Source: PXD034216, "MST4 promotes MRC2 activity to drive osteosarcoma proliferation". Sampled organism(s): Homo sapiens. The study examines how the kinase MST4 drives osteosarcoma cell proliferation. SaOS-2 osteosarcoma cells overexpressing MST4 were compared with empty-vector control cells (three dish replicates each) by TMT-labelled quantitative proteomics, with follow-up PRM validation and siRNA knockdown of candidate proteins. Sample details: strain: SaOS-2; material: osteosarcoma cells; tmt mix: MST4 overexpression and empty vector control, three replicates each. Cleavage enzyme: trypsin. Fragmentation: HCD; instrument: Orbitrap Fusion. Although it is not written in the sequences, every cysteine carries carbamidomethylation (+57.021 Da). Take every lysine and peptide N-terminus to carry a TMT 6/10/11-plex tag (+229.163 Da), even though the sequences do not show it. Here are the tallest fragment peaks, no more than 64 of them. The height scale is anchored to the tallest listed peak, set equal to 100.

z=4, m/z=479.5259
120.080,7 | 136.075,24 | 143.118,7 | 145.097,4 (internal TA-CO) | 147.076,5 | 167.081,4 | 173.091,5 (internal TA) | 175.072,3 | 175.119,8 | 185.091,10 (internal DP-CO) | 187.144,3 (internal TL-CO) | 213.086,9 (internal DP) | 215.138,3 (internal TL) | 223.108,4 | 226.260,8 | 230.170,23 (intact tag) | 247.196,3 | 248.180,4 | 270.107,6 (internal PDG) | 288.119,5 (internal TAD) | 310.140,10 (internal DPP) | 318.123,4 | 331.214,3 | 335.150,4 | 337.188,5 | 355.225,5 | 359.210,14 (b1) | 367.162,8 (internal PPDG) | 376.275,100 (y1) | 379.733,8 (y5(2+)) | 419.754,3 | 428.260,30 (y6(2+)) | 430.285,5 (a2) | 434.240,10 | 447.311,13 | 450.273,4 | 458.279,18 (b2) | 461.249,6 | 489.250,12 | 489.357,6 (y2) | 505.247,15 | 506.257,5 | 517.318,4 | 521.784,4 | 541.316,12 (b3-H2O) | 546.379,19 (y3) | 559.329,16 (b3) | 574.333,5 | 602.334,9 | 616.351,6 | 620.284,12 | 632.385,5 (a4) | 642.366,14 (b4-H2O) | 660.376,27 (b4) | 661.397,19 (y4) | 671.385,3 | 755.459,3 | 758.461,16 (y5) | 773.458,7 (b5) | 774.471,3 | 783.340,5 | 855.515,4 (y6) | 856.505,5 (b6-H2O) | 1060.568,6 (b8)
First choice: EVTTLTADPPDGIK (prob. 0.99)
PTMs: only the fixed ones
Elemental formula: C79[13C]8H145N17[15N]2O28
Monoisotopic mass: 1914.0716 Da
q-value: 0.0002
Source protein: Ubiquitin-conjugating enzyme E2 S (UBE2S, Q16763)
Residues: 19-32
Order not fixed by the main ion series: T6-D8